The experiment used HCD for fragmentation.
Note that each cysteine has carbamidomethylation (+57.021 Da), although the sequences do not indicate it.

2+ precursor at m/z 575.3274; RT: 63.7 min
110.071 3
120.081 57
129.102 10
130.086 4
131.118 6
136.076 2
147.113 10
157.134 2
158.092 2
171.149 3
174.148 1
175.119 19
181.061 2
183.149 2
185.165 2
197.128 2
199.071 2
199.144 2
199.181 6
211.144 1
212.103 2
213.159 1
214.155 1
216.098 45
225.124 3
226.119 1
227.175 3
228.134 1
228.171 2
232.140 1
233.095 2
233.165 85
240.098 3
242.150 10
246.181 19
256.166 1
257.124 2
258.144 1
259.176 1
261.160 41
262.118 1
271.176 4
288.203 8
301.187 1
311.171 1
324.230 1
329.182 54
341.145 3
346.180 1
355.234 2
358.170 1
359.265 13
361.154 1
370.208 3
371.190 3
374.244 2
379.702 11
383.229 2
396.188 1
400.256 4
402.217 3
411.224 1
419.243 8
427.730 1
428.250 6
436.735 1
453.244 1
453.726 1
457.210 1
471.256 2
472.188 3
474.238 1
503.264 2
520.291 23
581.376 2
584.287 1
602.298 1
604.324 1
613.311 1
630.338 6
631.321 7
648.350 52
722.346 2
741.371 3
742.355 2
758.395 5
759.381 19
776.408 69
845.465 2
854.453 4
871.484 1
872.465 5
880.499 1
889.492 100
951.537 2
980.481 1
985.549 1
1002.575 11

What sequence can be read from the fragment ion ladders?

The precursor is at m/z 575.3274, its charge is 2+, and its neutral mass is 1148.640 Da.

y ions, from the C-terminus, starting at water plus a proton (19.018):
y1 175.119: +156.101 = R
y2 288.203: +113.084 = L/I
y3 419.243: +131.040 = M
y4 520.291: +101.048 = T
y5 648.350: +128.059 = Q
y6 776.408: +128.058 = Q
y7 889.492: +113.084 = L/I
y8 1002.575: +113.083 = L/I
From: last y ion; to: whole peptide (MH+); difference: 147.07 = F

b series from the N-terminal end, starting value H+ (1.007):
b2 261.160: +260.153 = tentatively F + L/I, order unknown
b3 374.244: +113.084 = L/I

Sequence matched: FLLQQTMLR (theoretical mass 1148.638 Da). Note that the steps do not separate L from I.

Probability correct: 99%
Fragment ions:
mz,ion
175.119,y1
288.203,y2
419.243,y3
520.291,y4
648.350,y5
776.408,y6
889.492,y7
1002.575,y8
261.160,b2
374.244,b3
158.092,y1-NH3
271.176,y2-NH3
402.217,y3-NH3
503.264,y4-NH3
630.338,y5-H2O
631.321,y5-NH3
758.395,y6-H2O
759.381,y6-NH3
379.702,y6-H2O 2+
871.484,y7-H2O
872.465,y7-NH3
436.735,y7-NH3 2+
985.549,y8-NH3
233.165,a2
199.181,internal-LL-CO
214.155,internal-LQ-CO
227.175,internal-LL
233.095,internal-TM
242.150,internal-LQ
257.124,internal-QQ
346.180,internal-TML
355.234,internal-LLQ
358.170,internal-QQT
361.154,internal-QTM
370.208,internal-LQQ
471.256,internal-LQQT
474.238,internal-QTML
120.081,F immonium